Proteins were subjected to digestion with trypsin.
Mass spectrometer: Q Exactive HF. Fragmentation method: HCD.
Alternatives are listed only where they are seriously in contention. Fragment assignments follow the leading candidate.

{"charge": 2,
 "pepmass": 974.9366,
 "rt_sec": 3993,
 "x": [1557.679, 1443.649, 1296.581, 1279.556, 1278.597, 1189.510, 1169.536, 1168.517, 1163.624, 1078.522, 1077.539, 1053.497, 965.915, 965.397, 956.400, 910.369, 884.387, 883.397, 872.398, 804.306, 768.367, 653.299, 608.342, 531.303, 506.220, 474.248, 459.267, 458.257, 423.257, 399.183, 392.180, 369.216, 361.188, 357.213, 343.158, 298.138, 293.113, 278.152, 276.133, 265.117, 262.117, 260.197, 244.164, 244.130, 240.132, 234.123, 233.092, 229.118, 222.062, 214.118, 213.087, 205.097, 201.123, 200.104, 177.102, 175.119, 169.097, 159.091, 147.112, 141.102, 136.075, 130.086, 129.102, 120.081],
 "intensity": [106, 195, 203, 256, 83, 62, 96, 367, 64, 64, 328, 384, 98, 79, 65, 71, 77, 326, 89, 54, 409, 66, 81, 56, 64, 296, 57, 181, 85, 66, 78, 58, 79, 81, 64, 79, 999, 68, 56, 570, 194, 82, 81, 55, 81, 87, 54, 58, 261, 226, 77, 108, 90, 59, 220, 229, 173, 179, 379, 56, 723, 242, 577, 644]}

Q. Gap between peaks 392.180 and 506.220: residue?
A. The difference is 114.040, which corresponds to asparagine (N), residue mass 114.043.

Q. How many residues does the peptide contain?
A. 17 amino acid residues.

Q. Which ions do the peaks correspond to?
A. 120.081 -> Imm-F | 129.102 -> y1-H2O | 130.086 -> y1-NH3 | 136.075 -> Imm-Y | 147.112 -> y1 | 201.123 -> internal-EV-CO | 214.118 -> internal-VN | 229.118 -> internal-EV | 234.123 -> internal-NF-CO | 260.197 -> y2 | 262.117 -> internal-NF | 265.117 -> a2 | 276.133 -> internal-FQ | 293.113 -> b2 | 343.158 -> internal-EVN | 361.188 -> internal-VNF | 392.180 -> b3 | 423.257 -> y3 | 506.220 -> b4 | 608.342 -> y6 | 653.299 -> b5 | 768.367 -> y7 | 883.397 -> y8 | 884.387 -> y16-H2O 2+ | 1053.497 -> y10 | 1168.517 -> y11 | 1279.556 -> y12-NH3 | 1296.581 -> y12 | 1443.649 -> y13 | 1557.679 -> y14

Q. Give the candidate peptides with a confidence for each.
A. YEVNFQDGIDC(cam)GGAYIK [0.99]

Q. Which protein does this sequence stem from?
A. Calmegin (Clgn, P52194), residues 141 to 157.